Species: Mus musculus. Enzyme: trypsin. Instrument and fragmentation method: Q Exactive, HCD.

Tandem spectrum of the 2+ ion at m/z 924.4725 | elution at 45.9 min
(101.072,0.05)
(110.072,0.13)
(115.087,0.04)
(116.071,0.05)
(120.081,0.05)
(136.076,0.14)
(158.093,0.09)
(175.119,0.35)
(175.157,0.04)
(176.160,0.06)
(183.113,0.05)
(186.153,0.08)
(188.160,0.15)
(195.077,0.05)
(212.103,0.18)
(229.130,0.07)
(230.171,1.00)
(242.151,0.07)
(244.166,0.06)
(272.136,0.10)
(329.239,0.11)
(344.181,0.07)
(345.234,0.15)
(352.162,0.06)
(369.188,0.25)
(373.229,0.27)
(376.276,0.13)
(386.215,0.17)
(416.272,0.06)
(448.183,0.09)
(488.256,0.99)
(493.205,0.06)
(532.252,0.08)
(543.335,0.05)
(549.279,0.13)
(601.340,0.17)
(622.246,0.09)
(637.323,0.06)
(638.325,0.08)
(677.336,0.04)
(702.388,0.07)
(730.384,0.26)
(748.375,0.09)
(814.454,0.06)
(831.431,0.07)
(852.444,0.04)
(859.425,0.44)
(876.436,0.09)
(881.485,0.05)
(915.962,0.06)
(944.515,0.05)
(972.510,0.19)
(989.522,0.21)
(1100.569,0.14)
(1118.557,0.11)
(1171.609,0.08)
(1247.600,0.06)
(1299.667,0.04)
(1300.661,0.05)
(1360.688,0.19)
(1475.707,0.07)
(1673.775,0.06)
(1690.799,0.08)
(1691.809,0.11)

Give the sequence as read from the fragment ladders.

Precursor record: m/z 924.4725 | charge 2+ | neutral mass 1846.930 Da.

y series read C-terminus first; origin at water plus a proton (19.018):
y1 175.119: +156.101 = R
y3 386.215: +211.096 = possibly N + P
y4 549.279: +163.064 = Y
y5 677.336: +128.057 = Q
y6 748.375: +71.039 = A
y7 876.436: +128.061 = Q
y8 989.522: +113.086 = L/I
y9 1118.557: +129.035 = E
y10 1247.600: +129.043 = E
y11 1360.688: +113.088 = L/I
y12 1475.707: +115.019 = D
Whole peptide (MH+) minus the last y ion: 372.23 = E(+14.02) with the terminal +229.16

b ladder (N-terminus first), start = proton (1.007):
b1 373.229: +372.222 = E(+14.02) with the terminal +229.16
b2 488.256: +115.027 = D
b3 601.340: +113.084 = L/I
b4 730.384: +129.044 = E
b5 859.425: +129.041 = E
b6 972.510: +113.085 = L/I
b7 1100.569: +128.059 = Q
b8 1171.609: +71.040 = A
b9 1299.667: +128.058 = Q

Sequence with mass gaps: (tmt)-E(me)DLEELQAQY(211.096 Da)R. Any L could be I.

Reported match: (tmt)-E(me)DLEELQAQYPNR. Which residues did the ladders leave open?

The gap of 211.096 is PN, calculated 211.096.
The peptide's calculated mass is 1846.926 Da.

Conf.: probable
Assignments:
m/z 101.072: immonium Q
m/z 136.076: immonium Y
m/z 158.093: y1-NH3
m/z 175.119: y1
m/z 212.103: internal PN
m/z 230.171: intact tag
m/z 242.151: internal LQ
m/z 272.136: y2-NH3
m/z 345.234: a1
m/z 369.188: y3-NH3
m/z 373.229: b1
m/z 386.215: y3
m/z 488.256: b2
m/z 532.252: y4-NH3
m/z 549.279: y4
m/z 601.340: b3
m/z 677.336: y5
m/z 702.388: a4
m/z 730.384: b4
m/z 748.375: y6
m/z 831.431: a5
m/z 859.425: b5
m/z 876.436: y7
m/z 915.962: prec-NH3++
m/z 944.515: a6
m/z 972.510: b6
m/z 989.522: y8
m/z 1100.569: b7
m/z 1118.557: y9
m/z 1171.609: b8
m/z 1247.600: y10
m/z 1299.667: b9
m/z 1300.661: b9 M+1
m/z 1360.688: y11
m/z 1475.707: y12